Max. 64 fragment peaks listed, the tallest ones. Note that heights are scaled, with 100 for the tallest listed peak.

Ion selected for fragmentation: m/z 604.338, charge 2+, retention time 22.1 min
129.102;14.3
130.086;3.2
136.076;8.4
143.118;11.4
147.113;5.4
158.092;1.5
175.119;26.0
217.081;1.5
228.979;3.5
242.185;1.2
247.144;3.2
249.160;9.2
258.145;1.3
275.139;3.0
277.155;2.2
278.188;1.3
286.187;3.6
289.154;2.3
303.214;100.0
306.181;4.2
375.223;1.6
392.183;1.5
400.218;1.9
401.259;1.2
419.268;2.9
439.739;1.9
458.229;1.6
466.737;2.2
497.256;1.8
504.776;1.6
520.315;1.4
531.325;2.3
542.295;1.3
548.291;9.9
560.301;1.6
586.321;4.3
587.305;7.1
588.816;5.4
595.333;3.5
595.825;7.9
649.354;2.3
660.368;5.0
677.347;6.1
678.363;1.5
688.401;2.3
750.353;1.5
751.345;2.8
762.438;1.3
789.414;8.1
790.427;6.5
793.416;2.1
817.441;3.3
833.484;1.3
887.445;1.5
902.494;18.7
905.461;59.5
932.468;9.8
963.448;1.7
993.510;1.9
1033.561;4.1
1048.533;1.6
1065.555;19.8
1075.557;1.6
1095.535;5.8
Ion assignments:
  136.076 Y immonium
  158.092 y1-NH3
  175.119 y1
  249.160 internal-YL-CO
  277.155 internal-YL
  278.188 a2
  286.187 y2-NH3
  289.154 b2-NH3
  303.214 y2
  306.181 b2
  401.259 b3-H2O
  419.268 b3
  531.325 y4
  595.333 precursor-H2O²⁺
  595.825 precursor-NH3²⁺
  649.354 a5
  660.368 y5
  677.347 b5
  762.438 a6
  789.414 y6
  790.427 b6
  887.445 b7-H2O
  902.494 y7
  905.461 b7
  1033.561 b8
  1048.533 y8-NH3
  1065.555 y8
Putative peptide: K(+14.02)YLEEIDKR - 90%
Molecular formula: C54H90N14O17 | Explained intensity: 71% | Residues the ladder does not order: none

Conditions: Recorded for this sample: organism: Metallosphaera javensis; material: whole cells; treatment: none (host monoculture). Protease for the digest: trypsin. Note that the data were acquired on Orbitrap Exploris 480 with HCD fragmentation.